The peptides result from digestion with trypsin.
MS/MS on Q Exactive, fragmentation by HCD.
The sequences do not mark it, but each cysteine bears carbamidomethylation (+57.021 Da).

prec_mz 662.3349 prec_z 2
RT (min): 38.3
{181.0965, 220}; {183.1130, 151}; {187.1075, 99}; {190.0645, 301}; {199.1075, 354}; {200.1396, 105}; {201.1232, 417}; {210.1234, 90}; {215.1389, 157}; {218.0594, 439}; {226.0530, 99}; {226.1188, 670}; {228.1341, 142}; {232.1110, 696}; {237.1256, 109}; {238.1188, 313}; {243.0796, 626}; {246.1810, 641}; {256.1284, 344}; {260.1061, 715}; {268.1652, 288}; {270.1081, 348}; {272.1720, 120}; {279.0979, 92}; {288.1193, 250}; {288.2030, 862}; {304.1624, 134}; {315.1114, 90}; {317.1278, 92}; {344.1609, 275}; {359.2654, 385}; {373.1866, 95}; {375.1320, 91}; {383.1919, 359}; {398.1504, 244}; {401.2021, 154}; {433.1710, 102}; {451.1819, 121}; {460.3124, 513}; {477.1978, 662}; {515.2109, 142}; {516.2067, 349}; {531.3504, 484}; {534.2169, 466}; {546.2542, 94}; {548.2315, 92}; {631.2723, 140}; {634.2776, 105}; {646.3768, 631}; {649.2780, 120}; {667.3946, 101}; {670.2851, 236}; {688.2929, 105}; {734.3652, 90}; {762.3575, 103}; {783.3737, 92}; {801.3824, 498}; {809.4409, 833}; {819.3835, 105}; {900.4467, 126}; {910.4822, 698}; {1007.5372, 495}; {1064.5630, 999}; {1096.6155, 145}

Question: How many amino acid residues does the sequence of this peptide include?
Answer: Peptide length = 12 residues.

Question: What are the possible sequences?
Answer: VCGPTYDATLVK
Match confidence: firm
Alternative assignments: none found

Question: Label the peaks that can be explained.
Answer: 246.1810 [y2], 359.2654 [y3], 460.3124 [y4], 531.3504 [y5], 646.3768 [y6], 809.4409 [y7], 910.4822 [y8], 1007.5372 [y9], 1064.5630 [y10], 260.1061 [b2], 317.1278 [b3], 232.1110 [a2], 238.1188 [GPT-H2O internal], 256.1284 [GPT internal], 270.1081 [DAT-H2O internal], 288.1193 [DAT internal], 315.1114 [CGP internal], 401.2021 [DATL internal], 451.1819 [TYDA internal], 477.1978 [PTYD internal], 548.2315 [PTYDA internal], 649.2780 [PTYDAT internal]

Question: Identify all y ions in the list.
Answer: y2, y3, y4, y5, y6, y7, y8, y9 and y10.

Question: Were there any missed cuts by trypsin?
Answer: Zero.

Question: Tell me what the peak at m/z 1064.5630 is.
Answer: The signal at m/z 1064.5630 is annotated y10: the last 10 residues (GPTYDATLVK), charge 1+.

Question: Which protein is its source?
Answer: Protein tyrosine phosphatase PRL-1 (LMXM_16_0230, E9AQI0), residues 52 to 63.